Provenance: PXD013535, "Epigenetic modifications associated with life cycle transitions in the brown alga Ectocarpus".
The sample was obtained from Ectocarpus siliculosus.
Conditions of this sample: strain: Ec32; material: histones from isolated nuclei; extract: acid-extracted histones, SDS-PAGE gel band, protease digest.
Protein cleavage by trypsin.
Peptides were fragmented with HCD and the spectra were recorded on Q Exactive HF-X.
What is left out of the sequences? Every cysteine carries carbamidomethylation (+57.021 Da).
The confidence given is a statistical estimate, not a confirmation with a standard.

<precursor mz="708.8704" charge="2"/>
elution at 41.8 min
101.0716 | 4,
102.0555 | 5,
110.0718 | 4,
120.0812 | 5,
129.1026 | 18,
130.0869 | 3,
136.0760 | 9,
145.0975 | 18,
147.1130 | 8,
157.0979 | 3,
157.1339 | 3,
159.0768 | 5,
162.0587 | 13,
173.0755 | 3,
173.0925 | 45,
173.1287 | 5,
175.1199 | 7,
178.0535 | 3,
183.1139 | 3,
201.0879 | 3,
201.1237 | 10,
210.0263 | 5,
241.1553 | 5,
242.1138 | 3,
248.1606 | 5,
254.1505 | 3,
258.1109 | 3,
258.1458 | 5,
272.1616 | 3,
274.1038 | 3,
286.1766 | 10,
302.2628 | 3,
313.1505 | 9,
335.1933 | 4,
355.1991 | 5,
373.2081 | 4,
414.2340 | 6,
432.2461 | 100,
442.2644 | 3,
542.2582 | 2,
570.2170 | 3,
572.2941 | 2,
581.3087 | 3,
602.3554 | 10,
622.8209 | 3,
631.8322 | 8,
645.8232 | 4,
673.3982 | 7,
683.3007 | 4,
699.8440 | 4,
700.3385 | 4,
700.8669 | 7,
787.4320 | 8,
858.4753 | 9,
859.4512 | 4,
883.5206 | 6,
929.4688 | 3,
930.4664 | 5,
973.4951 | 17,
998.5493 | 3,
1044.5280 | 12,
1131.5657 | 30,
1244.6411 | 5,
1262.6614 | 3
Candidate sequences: {"TAISADANAGIPSTK": "99%"}
Modifications: none; Calculated monoisotopic mass: 1415.7256 Da; Precursor error: +0.4 ppm; Intensity explained: 67%; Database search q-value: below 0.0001; Neutral mass: 1415.726 Da; Stretches of unproven order: T1-A2, N8-A9, G10-I11
Marked peaks:
129.10 y1-H2O
130.09 y1-NH3
145.10 a2
147.11 y1
159.08 int(SA)
173.09 b2
173.13 int(IS-CO)
183.11 int(IS-H2O)
201.12 int(IS)
248.16 y2
254.15 int(AIS-H2O)
258.11 int(ADA)
272.16 int(AIS)
274.10 int(SAD)
286.18 b3
335.19 y3
355.20 b4-H2O
373.21 b4
414.23 y4-H2O
432.25 y4
602.36 y6
787.43 y8
858.48 y9
973.50 y10
1044.53 y11
1131.57 y12
1244.64 y13